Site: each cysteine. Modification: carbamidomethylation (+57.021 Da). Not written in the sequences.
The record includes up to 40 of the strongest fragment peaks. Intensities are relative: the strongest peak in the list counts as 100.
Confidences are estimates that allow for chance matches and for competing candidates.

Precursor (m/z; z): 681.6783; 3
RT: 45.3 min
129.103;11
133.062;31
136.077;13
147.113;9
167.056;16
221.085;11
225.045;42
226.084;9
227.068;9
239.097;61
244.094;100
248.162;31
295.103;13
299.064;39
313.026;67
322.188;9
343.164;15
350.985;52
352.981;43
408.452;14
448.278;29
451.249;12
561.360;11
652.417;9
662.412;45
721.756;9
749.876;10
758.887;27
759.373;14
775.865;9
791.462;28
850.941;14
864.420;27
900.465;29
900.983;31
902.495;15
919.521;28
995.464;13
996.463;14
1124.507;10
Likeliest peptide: DQVAIHEAMEQQ[Deamidated]TISITK - high, 95%
Theoretical neutral mass: 2041.9990 Da | Precursor mass error: +6.9 ppm | Matched intensity: 49% | Cleavages seen: 11 of 17 | Protein match: DNA replication licensing factor MCM6 (MCM6, Q14566) | Protein positions: 469-486 | Species: Homo sapiens | Observed mass: 2042.013 Da | Order not shown by the fragments: D1-Q2, A4-A8, S15-I16
Identified fragments:
129.103;11 y1-H2O
133.062;31 ?
136.077;13 ?
147.113;9 y1
167.056;16 ?
221.085;11 ?
225.045;42 ?
226.084;9 b2-H2O
227.068;9 b2-NH3
239.097;61 ?
244.094;100 b2
248.162;31 y2
295.103;13 ?
299.064;39 ?
313.026;67 ?
322.188;9 int. AIH
343.164;15 b3
350.985;52 ?
352.981;43 ?
408.452;14 ?
448.278;29 y4
451.249;12 y8-H2O++
561.360;11 y5
652.417;9 ?
662.412;45 y6
721.756;9 ?
749.876;10 y13-H2O++
758.887;27 ?
759.373;14 ?
775.865;9 ?
791.462;28 y7
850.941;14 y15++
864.420;27 b8
900.465;29 y16++
900.983;31 ?
902.495;15 y8-NH3
919.521;28 y8
995.464;13 b9
996.463;14 b9 iso1
1124.507;10 b10

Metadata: Species sampled: Homo sapiens. Proteins were digested with trypsin. For these spectra the fragmentation method was HCD.